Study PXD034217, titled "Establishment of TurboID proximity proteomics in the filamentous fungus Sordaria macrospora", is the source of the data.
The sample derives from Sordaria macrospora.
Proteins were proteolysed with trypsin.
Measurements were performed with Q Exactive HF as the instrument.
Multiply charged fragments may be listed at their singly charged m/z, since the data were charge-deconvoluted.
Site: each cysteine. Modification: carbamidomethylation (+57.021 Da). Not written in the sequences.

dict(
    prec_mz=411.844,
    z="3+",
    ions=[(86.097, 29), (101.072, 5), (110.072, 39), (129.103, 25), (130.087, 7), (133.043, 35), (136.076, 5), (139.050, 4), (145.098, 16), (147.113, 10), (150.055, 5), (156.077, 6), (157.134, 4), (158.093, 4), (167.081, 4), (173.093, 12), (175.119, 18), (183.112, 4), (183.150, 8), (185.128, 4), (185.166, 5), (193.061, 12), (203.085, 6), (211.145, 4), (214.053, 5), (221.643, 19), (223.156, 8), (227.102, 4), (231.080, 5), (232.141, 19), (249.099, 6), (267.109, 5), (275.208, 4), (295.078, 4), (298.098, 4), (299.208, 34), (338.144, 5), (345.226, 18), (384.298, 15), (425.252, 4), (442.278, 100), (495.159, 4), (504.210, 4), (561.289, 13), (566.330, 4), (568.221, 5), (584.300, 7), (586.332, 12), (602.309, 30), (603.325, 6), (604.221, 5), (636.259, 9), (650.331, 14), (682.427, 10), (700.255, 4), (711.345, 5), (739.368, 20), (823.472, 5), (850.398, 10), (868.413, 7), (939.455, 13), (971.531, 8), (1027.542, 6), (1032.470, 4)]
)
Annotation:
442.28: y4
110.07: Imm-H
133.04: Imm-C(cam)
602.31: y5
86.10: Imm-L/I
739.37: y6
232.14: y2
221.64: y4++
175.12: y1
345.23: y3
939.46: y8
850.40: y7-H2O
183.15: int(PL-CO)
868.41: y7
249.10: int(EH-H2O)
231.08: b2-CH4SO
267.11: int(EH)
338.14: int(AEH)
568.22: b5-CH4SO
158.09: y1-NH3
211.15: int(PL)
295.08: b2
495.16: b4
425.25: y4-NH3
298.10: int(HC)
Potential peptides:
- M(+15.99)M(+15.99)AEHCPLGR | 99%
Chemical formula: C48H80N16O16S3
Monoisotopic mass: 1232.5100 Da
Order not shown by the fragments: none